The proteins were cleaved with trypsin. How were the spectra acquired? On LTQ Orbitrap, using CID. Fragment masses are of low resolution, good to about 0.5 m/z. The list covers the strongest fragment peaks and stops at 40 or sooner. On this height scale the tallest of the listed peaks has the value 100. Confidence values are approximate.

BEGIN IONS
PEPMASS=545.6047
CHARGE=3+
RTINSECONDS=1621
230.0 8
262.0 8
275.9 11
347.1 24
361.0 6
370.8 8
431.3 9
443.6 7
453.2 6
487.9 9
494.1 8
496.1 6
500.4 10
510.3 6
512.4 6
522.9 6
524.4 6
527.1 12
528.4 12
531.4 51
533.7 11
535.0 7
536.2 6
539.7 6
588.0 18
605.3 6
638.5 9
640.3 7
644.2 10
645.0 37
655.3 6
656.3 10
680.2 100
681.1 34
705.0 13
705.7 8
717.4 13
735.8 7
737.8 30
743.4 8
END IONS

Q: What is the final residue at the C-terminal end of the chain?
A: Lysine (K).

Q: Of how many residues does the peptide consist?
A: Peptide length = 14 residues.

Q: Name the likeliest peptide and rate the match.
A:
- C[Carbamidomethyl]DANISIRPFGQEK 99%

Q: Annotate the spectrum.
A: b2 or y2 = 275.9 | b3 = 347.1 | y7^2+ = 431.3 | y8^2+ = 487.9 | y9^2+ = 531.4 | p-18^3+ = 539.7 | y10^2+ or b10^2+ = 588.0 | b6-17 = 644.2 | y11^2+ = 645.0 | b12^2+ or y12^2+ = 680.2 | y13^2+ = 737.8